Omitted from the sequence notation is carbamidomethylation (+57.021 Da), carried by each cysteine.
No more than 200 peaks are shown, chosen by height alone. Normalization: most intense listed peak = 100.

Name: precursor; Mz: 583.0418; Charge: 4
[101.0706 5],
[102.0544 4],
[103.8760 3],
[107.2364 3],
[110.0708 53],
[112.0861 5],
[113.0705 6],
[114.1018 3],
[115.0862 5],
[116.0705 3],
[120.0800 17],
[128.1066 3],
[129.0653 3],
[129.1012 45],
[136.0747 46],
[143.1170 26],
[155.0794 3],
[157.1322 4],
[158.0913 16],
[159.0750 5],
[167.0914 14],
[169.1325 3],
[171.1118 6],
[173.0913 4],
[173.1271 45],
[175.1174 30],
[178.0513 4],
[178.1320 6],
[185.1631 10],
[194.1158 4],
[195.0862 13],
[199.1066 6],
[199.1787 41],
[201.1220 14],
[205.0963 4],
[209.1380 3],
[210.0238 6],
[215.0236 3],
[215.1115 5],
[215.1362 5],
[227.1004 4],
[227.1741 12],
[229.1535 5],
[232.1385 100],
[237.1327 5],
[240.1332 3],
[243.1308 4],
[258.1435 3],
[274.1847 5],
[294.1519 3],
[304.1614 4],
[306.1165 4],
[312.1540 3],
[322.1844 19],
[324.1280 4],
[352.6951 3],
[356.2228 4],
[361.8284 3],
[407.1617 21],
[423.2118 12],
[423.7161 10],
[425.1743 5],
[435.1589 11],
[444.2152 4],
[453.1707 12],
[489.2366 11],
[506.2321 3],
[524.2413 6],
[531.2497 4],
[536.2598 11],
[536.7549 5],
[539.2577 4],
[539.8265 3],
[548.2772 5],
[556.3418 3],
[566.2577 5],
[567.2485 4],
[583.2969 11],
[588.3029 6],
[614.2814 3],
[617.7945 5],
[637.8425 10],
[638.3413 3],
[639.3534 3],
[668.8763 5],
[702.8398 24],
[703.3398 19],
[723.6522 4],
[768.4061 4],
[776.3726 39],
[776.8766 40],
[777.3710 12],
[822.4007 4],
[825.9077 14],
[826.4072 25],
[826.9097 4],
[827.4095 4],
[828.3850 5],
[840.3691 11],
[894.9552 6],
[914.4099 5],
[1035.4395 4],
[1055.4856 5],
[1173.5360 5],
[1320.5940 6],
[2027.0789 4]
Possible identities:
  ILEEGHVFGIYPEGTRSPDGR: 99%
Molecular formula: C103H157N29O33
Matched intensity: 61%
Bond coverage: 11 of 20
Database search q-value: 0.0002
Protein match: Acyltransferase (SCO1566, Q9L1B5)
Protein's organism: Streptomyces coelicolor
Measured neutral mass: 2328.138 Da
Ion assignments: 102.05 = imm. E, 110.07 = imm. H, 112.09 = imm. R-NH3, 120.08 = imm. F, 136.07 = imm. Y, 143.12 = GI-CO internal, 158.09 = y(1)-NH3, 159.08 = GT internal, 167.09 = GH-CO internal, 171.11 = GI internal, 175.12 = y(1), 195.09 = GH internal, 199.11 = PE-CO internal, 199.18 = a(2), 205.10 = FG internal, 209.14 = HV-CO internal, 215.11 = y(2)-NH3, 215.14 = LE-CO internal, 227.10 = PE internal, 227.17 = b(2), 232.14 = y(2), 237.13 = HV internal, 243.13 = LE internal, 294.15 = GHV internal, 304.16 = VFG internal, 306.12 = EGH-H2O internal, 324.13 = EGH internal, 423.21 = y(8)^2, 423.72 = y(8)^2 isotope, 444.22 = y(4), 453.17 = EEGH internal, 531.25 = y(5), 536.26 = y(10)^2, 617.79 = y(11)^2, 702.84 = y(13)^2, 703.34 = y(13)^2 isotope, 776.37 = y(14)^2, 776.88 = y(14)^2 isotope, 825.91 = y(15)^2, 826.41 = y(15)^2 isotope, 826.91 = y(15)^2 2nd isotope, 827.41 = y(15)^2 3rd isotope, 828.39 = y(8)-NH3

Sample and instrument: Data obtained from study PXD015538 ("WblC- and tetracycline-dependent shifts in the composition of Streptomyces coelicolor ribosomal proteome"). organism=Streptomyces coelicolor A3(2). Experimental condition: strain: A3(2); material: 70S ribosome fraction; genotype: wild type; treatment: untreated. Proteins were subjected to digestion with trypsin. Instrument: Q Exactive (fragmentation by HCD).